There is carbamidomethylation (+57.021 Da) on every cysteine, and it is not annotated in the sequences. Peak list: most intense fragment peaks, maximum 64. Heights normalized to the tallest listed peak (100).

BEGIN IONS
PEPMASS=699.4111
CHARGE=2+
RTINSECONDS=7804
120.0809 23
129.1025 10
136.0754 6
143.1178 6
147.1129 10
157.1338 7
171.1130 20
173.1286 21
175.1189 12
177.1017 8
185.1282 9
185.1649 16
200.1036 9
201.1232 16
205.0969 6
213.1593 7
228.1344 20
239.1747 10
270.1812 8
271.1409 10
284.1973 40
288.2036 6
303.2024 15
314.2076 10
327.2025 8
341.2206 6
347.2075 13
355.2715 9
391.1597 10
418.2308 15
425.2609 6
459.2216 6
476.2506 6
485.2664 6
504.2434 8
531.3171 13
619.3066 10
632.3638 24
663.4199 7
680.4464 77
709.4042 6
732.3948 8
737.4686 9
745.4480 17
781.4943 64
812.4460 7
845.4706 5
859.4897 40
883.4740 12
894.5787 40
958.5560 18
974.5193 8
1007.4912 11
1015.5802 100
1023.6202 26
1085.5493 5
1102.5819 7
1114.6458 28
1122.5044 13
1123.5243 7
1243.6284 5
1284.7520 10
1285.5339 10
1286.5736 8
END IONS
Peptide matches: {"LGGFEITPPVVLR": 0.99}
Modifications: none | Formula: C66H108N16O17 | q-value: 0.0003 | Protein: Nucleophosmin (NPM1, P06748) | Observed mass: 1396.808 Da | Termini: one end was not made by the enzyme | Residues the ladder does not order: L1-G2, P8-V11
Annotated peaks: 680.4464 = y6; 781.4943 = y7; 894.5787 = y8; 1023.6202 = y9; 120.0809 = imm F; 228.1344 = b3; 171.1130 = b2; 175.1189 = y1; 391.1597 = internal GGFE; 504.2434 = b5; 663.4199 = y6-NH3; 476.2506 = a5; 143.1178 = a2; 288.2036 = y2

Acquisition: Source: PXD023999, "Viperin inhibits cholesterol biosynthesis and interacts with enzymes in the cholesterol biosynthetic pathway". The analysed material came from Homo sapiens. Recorded for this sample: strain: HEK293T; material: cells; genotype: 3x-FLAG-viperin overexpression; treatment: anti-FLAG pull-down; extract: anti-FLAG immunoprecipitation. Protein digestion was performed with trypsin. The instrument was Orbitrap Fusion, and the fragmentation method was HCD.